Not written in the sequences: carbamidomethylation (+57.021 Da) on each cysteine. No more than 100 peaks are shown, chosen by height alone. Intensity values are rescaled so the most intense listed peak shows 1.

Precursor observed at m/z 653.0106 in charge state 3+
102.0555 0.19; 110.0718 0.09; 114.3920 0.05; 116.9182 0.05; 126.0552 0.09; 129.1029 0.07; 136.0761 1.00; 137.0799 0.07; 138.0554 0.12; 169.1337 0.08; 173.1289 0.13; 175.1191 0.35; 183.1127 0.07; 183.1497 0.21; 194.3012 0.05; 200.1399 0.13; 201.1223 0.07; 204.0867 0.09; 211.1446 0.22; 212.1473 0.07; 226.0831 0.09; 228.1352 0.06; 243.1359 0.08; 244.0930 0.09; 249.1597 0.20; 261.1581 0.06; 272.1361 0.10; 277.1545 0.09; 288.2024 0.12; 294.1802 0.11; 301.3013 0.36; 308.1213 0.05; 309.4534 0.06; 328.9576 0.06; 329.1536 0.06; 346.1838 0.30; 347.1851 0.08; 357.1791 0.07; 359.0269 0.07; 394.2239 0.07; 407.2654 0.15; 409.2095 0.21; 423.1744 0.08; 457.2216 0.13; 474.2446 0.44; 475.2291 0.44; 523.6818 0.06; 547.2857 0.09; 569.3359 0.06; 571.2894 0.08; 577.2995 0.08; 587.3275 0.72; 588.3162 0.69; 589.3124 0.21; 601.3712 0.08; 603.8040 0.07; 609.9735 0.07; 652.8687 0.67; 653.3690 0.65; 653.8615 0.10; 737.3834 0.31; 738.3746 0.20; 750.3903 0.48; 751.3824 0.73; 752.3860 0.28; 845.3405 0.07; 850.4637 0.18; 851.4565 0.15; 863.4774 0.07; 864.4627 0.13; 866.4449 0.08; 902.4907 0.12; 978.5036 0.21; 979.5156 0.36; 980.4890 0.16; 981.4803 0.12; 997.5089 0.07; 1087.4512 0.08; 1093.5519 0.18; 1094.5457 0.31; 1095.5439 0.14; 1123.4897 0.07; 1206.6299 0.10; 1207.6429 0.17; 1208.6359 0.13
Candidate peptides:
  IPPVNTN(deam)LEN(deam)LYLQGNR: 35%
  IPPVNTN(deam)LENLYLQ(deam)GNR: 30%
  IPPVN(deam)TNLEN(deam)LYLQGNR: 15%
  IPPVN(deam)TNLENLYLQ(deam)GNR: 10%
Positional isomers that this scan does not fully resolve.
From protein: Fibromodulin (FMOD, Q06828)
Position in protein: 308-324
Protein's organism: Homo sapiens
Ions assigned, taking the likeliest candidate: y1 +R 175.1191 | y3 +GN 346.1838 | y4 +Q 474.2446 | y5 +L 587.3275 | y6 +Y 750.3903 | y7 +L 863.4774 | y8 +N(deam) 978.5036 | b2 +IP 211.1446 | b4 +PV 407.2654 | b7 +NTN(deam) 737.3834 | b8 +L 850.4637 | b9 +E 979.5156 | b10 +N(deam) 1094.5457 | y2-17 272.1361 | y3-17 329.1536 | y4-17 457.2216 | a2 183.1497 | internal LE 243.1359 | internal LY-28 249.1597 | internal LY 277.1545 | internal PPV 294.1802 | imm(E) 102.0555 | imm(Y) 136.0761 | imm(Y) M+1 137.0799 | b2 M+1 212.1473 | y3 M+1 347.1851 | b10 M+1 1095.5439

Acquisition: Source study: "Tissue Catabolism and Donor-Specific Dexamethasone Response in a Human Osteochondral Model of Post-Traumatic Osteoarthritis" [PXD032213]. organism=Homo sapiens. The sample: material: articular cartilage; clinical group: normal (Collins grade 0-1); treatment: no treatment; time: 21 days culture; medium: low-glucose phenol red-free DMEM. The peptides come from proteins digested with trypsin. Fragmentation: HCD; instrument: Q Exactive HF-X.